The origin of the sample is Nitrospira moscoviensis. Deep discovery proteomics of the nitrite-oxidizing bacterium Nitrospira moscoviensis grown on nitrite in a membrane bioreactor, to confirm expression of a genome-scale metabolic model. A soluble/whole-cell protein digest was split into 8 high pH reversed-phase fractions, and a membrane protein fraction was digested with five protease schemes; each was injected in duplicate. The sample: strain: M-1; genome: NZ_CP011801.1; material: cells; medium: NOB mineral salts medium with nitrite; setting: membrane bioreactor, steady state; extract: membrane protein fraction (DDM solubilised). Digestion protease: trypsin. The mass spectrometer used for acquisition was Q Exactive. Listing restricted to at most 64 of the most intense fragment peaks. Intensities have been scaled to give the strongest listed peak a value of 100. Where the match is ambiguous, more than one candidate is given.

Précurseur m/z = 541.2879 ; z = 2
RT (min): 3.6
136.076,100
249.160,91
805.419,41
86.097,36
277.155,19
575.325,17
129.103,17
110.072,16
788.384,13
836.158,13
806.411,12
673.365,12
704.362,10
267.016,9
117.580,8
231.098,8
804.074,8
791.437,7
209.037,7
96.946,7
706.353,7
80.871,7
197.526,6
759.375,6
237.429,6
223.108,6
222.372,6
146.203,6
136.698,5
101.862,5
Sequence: YITEGTRKN (prob. 0.90)
Chemical formula: C46H76N14O16 | Precursor mass error: +4.5 ppm | Matched intensity: 66% | Backbone bonds with an ion: 3 of 8 | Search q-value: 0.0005 | Species: Nitrospira moscoviensis | Measured neutral mass: 1080.561 Da
Peak labels:
imm. Y: 136.08
a2: 249.16
y7: 805.42
imm. L/I: 86.10
b2: 277.16
y5: 575.33
y7-NH3: 788.38
y6: 704.36
int. TE: 231.10